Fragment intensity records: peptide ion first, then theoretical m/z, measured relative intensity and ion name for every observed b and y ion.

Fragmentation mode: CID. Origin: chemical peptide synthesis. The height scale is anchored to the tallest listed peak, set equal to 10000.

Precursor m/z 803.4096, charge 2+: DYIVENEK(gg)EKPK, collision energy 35
[244.1656, 2400] = y2
[279.0975, 4299] = b2
[372.2605, 3999] = y3
[392.1816, 4299] = b3
[491.2500, 1600] = b4
[493.7669, 1300] = y7^2
[501.3031, 1000] = y4
[558.2882, 1500] = y8^2
[607.8224, 5698] = y9^2
[617.7830, 200] = b9^2
[620.2926, 900] = b5
[664.3644, 5098] = y10^2
[681.8304, 200] = b10^2
[730.3568, 400] = b11^2
[734.3356, 300] = b6
[743.4410, 3701] = y5
[745.8961, 5898] = y11^2
[863.3781, 1500] = b7
[872.4836, 2700] = y6
[986.5266, 7798] = y7
[1105.5160, 800] = b8
[1115.5691, 10000] = y8
[1214.6376, 6201] = y9
[1234.5586, 4500] = b9
[1327.7216, 600] = y10
[1362.6536, 4199] = b10

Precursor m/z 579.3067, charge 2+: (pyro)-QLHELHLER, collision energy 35
[175.1190, 1000] = y1
[225.1234, 100] = b2
[304.1616, 1801] = y2
[334.1979, 1400] = y5^2
[362.1823, 5200] = b3
[371.1876, 100] = b6^2
[417.2456, 3799] = y3
[427.7296, 200] = b7^2
[467.2487, 6802] = y7^2
[491.2249, 9102] = b4
[492.2509, 2200] = b8^2
[523.7907, 200] = y8^2
[554.3045, 10000] = y4
[604.3090, 4199] = b5
[667.3886, 8101] = y5
[741.3679, 2600] = b6
[796.4312, 6699] = y6
[854.4519, 1400] = b7
[933.4901, 300] = y7
[983.4945, 2100] = b8

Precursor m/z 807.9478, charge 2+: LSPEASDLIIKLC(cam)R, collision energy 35
[298.1761, 300] = b3
[335.1496, 200] = y2
[448.2337, 600] = y3
[498.2558, 300] = b5
[576.3286, 900] = y4
[584.3346, 200] = b11^2
[585.2878, 300] = b6
[594.8421, 400] = y10^2
[689.4127, 1400] = y5
[700.3148, 300] = b7
[707.8898, 10000] = y12^2
[720.8920, 400] = b13^2
[751.4058, 1100] = y13^2
[802.4968, 600] = y6
[813.3989, 100] = b8
[915.5808, 1100] = y7
[926.4829, 300] = b9
[1030.6078, 600] = y8
[1039.5670, 200] = b10
[1117.6398, 800] = y9
[1188.6769, 500] = y10
[1414.7722, 300] = y12
[1440.7767, 200] = b13

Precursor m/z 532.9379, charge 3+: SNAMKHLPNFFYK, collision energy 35
[202.0822, 1600] = b2
[229.1259, 100] = y3^2
[273.1194, 800] = b3
[310.1761, 400] = y2
[335.1605, 900] = b6^2
[391.7025, 3701] = b7^2
[404.1598, 300] = b4
[408.2080, 9502] = y6^2
[440.2289, 300] = b8^2
[457.2445, 500] = y3
[464.7500, 2800] = y7^2
[497.2504, 500] = b9^2
[570.7845, 300] = b10^2
[597.3269, 1000] = y9^2
[604.3130, 700] = y4
[644.3188, 700] = b11^2
[662.8472, 3401] = y10^2
[669.3137, 1300] = b6
[698.3657, 10000] = y11^2
[718.3559, 1200] = y5
[725.8505, 3000] = b12^2
[755.3872, 600] = y12^2
[782.3978, 3101] = b7
[815.4086, 9102] = y6
[928.4927, 500] = y7
[1065.5516, 400] = y8

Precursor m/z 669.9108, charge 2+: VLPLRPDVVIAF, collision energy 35
[213.1598, 100] = b2
[237.1234, 600] = y2
[350.2074, 400] = y3
[445.7766, 400] = b8^2
[449.2758, 200] = y4
[495.3108, 1300] = b9^2
[548.3442, 200] = y5
[551.8528, 5298] = b10^2
[563.8346, 5000] = y10^2
[579.3977, 800] = b5
[587.3713, 10000] = b11^2
[620.3766, 200] = y11^2
[760.4240, 400] = y7
[890.5458, 1000] = b8
[916.5251, 100] = y8
[989.6143, 1700] = b9
[1102.6982, 2300] = b10
[1126.6619, 1100] = y10
[1173.7354, 200] = b11

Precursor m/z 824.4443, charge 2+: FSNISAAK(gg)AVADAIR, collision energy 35
[288.2030, 600] = y2
[349.1506, 1400] = b3
[359.2401, 2900] = y3
[462.2347, 1000] = b4
[474.2671, 3401] = y4
[514.7960, 400] = y9^2
[545.3042, 6699] = y5
[549.2667, 600] = b5
[550.3146, 300] = y10^2
[593.8306, 600] = y11^2
[620.3038, 1000] = b6
[644.3726, 4500] = y6
[645.3279, 800] = b12^2
[650.3726, 900] = y12^2
[680.8464, 100] = b13^2
[691.3409, 1300] = b7
[707.3940, 900] = y13^2
[715.4097, 8599] = y7
[737.3884, 200] = b14^2
[750.9101, 900] = y14^2
[933.4789, 2600] = b8
[957.5476, 5498] = y8
[1004.5160, 1400] = b9
[1028.5847, 6602] = y9
[1099.6218, 4700] = y10
[1103.5844, 3000] = b10
[1174.6215, 2000] = b11
[1186.6538, 10000] = y11
[1289.6484, 1100] = b12
[1299.7379, 600] = y12
[1360.6855, 500] = b13
[1473.7697, 1899] = b14

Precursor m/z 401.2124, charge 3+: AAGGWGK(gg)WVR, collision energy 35
[143.0815, 500] = b2
[175.1190, 200] = y1
[274.1874, 200] = y2
[371.6852, 300] = b7^2
[380.2166, 300] = y5^2
[443.2037, 200] = b5
[460.2667, 700] = y3
[464.7249, 100] = b8^2
[473.2563, 500] = y6^2
[501.7670, 300] = y7^2
[530.2778, 10000] = y8^2
[565.7963, 900] = y9^2

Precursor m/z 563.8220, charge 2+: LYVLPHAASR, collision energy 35
[175.1190, 800] = y1
[262.1510, 500] = y2
[271.1457, 1000] = y5^2
[277.1547, 3301] = b2
[319.6721, 1600] = y6^2
[333.1881, 600] = y3
[362.2130, 500] = b6^2
[376.2231, 4399] = b3
[397.7316, 300] = b7^2
[404.2252, 700] = y4
[425.7483, 3899] = y8^2
[433.2502, 2100] = b8^2
[476.7662, 700] = b9^2
[489.3072, 5801] = b4
[507.2800, 1899] = y9^2
[541.2841, 2100] = y5
[586.3599, 300] = b5
[638.3369, 10000] = y6
[723.4188, 300] = b6
[751.4210, 2600] = y7
[794.4559, 300] = b7
[850.4894, 2700] = y8
[865.4930, 400] = b8
[952.5251, 800] = b9

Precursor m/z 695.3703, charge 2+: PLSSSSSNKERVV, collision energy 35
[373.2558, 1400] = y3
[459.7538, 600] = y8^2
[502.2984, 1801] = y4
[503.2698, 1899] = y9^2
[546.7858, 1600] = y10^2
[587.2966, 9102] = b11^2
[590.3018, 10000] = y11^2
[630.3933, 1200] = y5
[636.8307, 4900] = b12^2
[646.3043, 6899] = b7
[646.8439, 6499] = y12^2
[831.4683, 2400] = y7
[918.5003, 2900] = y8
[1005.5323, 2400] = y9
[1017.4847, 900] = b10
[1092.5643, 2200] = y10
[1179.5964, 3899] = y11

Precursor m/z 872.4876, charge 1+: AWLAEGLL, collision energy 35
[258.1237, 100] = b2
[371.2078, 300] = b3
[431.2500, 200] = y4
[442.2449, 300] = b4
[502.2871, 700] = y5
[571.2875, 900] = b5
[615.3712, 600] = y6
[628.3090, 1000] = b6
[741.3930, 10000] = b7
[801.4505, 800] = y7

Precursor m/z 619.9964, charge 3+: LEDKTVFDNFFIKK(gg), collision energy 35
[243.1339, 1200] = b2
[261.1557, 300] = y1
[325.2052, 400] = y4^2
[358.1609, 300] = b3
[389.2507, 2000] = y2
[398.7394, 700] = y5^2
[417.2238, 300] = b7^2
[455.7609, 800] = y6^2
[474.7373, 800] = b8^2
[486.2558, 300] = b4
[502.3347, 5200] = y3
[513.2744, 700] = y7^2
[531.7587, 1400] = b9^2
[587.3035, 1700] = b5
[605.2930, 3899] = b10^2
[649.4032, 10000] = y4
[678.8271, 900] = b11^2
[686.3719, 1300] = b6
[735.3692, 600] = b12^2
[750.9141, 700] = y11^2
[796.4716, 1600] = y5
[808.4276, 6499] = y12^2
[833.4404, 800] = b7
[872.9489, 2100] = y13^2
[910.5145, 400] = y6
[948.4673, 900] = b8
[1025.5415, 200] = y7
[1062.5103, 1300] = b9
[1209.5786, 500] = b10
[1356.6471, 100] = b11